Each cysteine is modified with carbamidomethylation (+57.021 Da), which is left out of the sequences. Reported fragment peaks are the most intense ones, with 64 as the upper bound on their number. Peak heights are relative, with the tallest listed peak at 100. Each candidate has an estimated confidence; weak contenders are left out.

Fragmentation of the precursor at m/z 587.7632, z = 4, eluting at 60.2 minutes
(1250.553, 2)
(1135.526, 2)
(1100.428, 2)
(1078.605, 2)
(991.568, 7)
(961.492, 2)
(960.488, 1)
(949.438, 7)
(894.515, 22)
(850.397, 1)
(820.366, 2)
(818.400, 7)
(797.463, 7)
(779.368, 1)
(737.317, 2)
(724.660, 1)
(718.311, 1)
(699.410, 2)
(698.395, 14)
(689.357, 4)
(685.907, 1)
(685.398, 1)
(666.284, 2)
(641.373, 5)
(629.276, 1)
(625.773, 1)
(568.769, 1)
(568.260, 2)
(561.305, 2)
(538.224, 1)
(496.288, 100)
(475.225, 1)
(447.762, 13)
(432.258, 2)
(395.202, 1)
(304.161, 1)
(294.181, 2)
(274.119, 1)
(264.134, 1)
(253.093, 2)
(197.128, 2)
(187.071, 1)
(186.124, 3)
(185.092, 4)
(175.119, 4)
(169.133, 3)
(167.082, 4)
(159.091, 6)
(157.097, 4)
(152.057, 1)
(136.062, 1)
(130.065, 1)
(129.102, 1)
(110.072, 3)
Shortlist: {"IGEVHDGAATM(ox)DWMEQEKER": "high, 99%"}
Molecular formula: C97H150N28O36S2 | Precursor error: +1.2 ppm | Intensity explained: 16% | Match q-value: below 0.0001 | Protein match: Elongation factor G (fusA, A0AAI8MNR2) | Location: 40-59 | Species: Helicobacter cinaedi | Neutral mass: 2347.024 Da
Labelled peaks: immonium H (110.072), immonium W (159.091), y1 (175.119), y2 (304.161), y3 (432.258), y7^2+ (475.225), y4 (561.305), y8^2+ (568.260), y9^2+ (625.773), y5 (689.357), b8 (779.368), y6 (818.400), b9 (850.397), y7 (949.438), y8 (1135.526), y9 (1250.553)

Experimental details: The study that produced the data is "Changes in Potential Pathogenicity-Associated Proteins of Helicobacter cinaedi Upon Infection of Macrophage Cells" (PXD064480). The sample was prepared from Helicobacter cinaedi CCUG 18818 = ATCC BAA-847. Experimental condition: strain: ATCC BAA-847. Proteins were proteolysed with trypsin. Instrument | Q Exactive HF.